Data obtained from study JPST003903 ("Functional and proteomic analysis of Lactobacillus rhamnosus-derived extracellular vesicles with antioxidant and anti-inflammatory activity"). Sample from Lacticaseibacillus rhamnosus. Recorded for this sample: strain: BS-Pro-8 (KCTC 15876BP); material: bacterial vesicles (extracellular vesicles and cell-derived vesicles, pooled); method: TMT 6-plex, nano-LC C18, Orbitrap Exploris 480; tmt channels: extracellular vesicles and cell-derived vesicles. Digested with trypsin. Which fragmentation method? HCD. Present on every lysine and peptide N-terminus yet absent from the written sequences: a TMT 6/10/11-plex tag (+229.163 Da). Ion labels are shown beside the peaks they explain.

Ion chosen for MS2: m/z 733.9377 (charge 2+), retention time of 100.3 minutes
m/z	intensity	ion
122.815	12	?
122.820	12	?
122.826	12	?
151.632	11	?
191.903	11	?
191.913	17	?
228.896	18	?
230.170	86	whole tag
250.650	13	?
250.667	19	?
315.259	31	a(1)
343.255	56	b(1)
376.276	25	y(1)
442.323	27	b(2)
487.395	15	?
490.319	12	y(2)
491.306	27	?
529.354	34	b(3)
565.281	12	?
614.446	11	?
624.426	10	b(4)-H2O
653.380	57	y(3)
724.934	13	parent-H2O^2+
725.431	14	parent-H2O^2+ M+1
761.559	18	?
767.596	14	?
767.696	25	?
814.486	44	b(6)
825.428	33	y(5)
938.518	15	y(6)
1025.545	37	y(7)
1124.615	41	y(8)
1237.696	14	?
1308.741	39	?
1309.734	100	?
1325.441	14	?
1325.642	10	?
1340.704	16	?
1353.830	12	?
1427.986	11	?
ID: IVSIGDYNK (0.99)
Modified residues: only the fixed ones; Calculated monoisotopic mass: 1465.8546 Da; Precursor neutral mass: 1465.861 Da; Order not fixed by the main ion series: G5-D6